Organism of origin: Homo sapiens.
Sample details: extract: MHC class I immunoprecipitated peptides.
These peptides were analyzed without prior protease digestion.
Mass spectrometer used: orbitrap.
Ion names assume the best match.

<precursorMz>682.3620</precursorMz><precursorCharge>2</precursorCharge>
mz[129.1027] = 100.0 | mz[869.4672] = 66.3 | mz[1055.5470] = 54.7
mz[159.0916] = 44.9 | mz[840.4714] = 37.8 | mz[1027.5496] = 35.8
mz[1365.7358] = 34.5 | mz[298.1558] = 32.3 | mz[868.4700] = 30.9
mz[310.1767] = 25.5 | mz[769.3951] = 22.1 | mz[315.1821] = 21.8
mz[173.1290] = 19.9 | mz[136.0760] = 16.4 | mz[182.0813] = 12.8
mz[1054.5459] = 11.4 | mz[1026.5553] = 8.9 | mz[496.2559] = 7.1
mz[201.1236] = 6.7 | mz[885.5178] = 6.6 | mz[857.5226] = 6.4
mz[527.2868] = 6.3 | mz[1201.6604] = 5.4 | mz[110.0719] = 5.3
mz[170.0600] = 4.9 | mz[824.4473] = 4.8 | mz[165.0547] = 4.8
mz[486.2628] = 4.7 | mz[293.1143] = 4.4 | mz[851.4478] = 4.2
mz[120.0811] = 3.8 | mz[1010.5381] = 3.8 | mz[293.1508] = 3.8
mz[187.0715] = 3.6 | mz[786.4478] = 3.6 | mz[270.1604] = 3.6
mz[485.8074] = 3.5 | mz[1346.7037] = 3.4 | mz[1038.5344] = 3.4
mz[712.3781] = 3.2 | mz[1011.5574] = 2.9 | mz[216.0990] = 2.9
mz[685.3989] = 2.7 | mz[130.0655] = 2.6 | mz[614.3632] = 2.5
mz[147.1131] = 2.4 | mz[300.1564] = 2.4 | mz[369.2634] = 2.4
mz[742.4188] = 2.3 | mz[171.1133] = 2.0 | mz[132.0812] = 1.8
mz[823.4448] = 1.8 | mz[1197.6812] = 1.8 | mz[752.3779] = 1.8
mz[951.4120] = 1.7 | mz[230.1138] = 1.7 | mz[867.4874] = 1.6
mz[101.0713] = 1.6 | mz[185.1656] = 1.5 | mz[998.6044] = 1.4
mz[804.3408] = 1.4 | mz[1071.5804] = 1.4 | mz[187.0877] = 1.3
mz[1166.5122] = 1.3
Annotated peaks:
182.08: y1 +Y
310.18: y2 +K
496.26: y3 +W
712.38: b7
769.40: b8 +G
868.47: b9 +V
1054.55: b10 +W
293.15: y2-NH3
840.47: a9
1026.56: a10
300.16: int LGE
136.08: imm Y
159.09: imm W
ID: RALGEANGVWKY (confidence 99%)
Mods: none
Molecular formula: C62H94N18O17
Monoisotopic mass: 1362.7044 Da
Mass error: +3.7 ppm
Cleavages seen: 5 of 11
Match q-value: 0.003
Protein: Transmembrane protein 214 (TMEM214, Q6NUQ4)
Protein positions: 36-47
Precursor neutral mass: 1362.709 Da
Order taken from the database: R1-N7